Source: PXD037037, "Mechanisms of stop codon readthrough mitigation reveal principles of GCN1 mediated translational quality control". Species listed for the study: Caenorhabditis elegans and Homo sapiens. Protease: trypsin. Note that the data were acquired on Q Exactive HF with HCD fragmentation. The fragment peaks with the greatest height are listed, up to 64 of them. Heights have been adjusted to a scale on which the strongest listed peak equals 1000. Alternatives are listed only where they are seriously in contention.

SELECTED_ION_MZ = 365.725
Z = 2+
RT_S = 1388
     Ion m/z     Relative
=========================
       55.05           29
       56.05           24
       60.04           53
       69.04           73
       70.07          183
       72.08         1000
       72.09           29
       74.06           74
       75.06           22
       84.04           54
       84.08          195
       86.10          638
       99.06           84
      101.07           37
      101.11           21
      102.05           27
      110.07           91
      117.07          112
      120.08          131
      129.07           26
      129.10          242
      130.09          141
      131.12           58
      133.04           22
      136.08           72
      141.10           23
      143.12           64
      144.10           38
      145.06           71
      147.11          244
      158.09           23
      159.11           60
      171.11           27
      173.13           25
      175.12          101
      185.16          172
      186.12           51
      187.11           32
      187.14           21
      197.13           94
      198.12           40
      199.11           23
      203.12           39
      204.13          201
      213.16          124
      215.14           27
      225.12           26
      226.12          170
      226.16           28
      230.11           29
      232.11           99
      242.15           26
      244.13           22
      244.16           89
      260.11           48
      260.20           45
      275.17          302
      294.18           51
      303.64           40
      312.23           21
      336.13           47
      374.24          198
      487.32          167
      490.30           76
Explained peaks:
147.11	y1
204.13	y2
275.17	y3
374.24	y4
487.32	y5
244.16	y5++
145.06	b2
244.13	b3
129.10	y1-H2O
130.09	y1-NH3
186.12	y2-H2O
187.11	y2-NH3
226.12	b3-H2O
117.07	a2
101.07	int. AG-CO
129.07	int. AG
143.12	int. VA-CO
171.11	int. VA
185.16	int. VL-CO
213.16	int. VL
312.23	int. VLV
60.04	immonium S
72.08	immonium V
84.08	immonium K-NH3
86.10	immonium L/I
101.11	immonium K
Putative peptide: GSVLVAGK
Certainty: near certain
Not ruled out: none in contention
Matched intensity: 69%; Bonds covered: 6 of 7; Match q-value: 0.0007; Protein: Translation initiation factor IF-2, mitochondrial (MTIF2, P46199); Residues: 384-391; Neutral mass: 729.435 Da; Order not shown by the fragments: G1-S2